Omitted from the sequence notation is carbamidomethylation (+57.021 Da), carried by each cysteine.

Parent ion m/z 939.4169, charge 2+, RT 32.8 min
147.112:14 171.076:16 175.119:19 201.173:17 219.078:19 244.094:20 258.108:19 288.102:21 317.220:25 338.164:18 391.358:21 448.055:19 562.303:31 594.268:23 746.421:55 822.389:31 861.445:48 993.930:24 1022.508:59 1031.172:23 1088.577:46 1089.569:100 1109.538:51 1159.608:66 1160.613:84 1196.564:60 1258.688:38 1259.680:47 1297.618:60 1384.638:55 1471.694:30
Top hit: MSSTSSTSSSLEMNMGLK (99%)
Modified residues: none
Elemental formula: C73H128N20O31S3
Precursor error: -1.3 ppm
Matched intensity: 39%
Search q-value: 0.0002
Source protein: Lipoprotein (ANACAC_00130, B0M9K7)
Organism: Anaerostipes caccae
Stretches of unproven order: M1-S2, S3-T4, S10-L11, E12-M13, N14-M15, G16-L17
Peak labels: 1297.62 [y12], 1196.56 [y11], 1022.51 [y9], 1384.64 [y13], 1109.54 [y10], 822.39 [y7], 562.30 [y5], 1471.69 [y14], 317.22 [y3], 288.10 [b3-18], 219.08 [b2], 147.11 [y1]

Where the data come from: Species listed for the study: Anaerostipes caccae and Pseudoramibacter alactolyticus. Protein cleavage by trypsin. The spectra come from Q Exactive, and fragmentation was by HCD.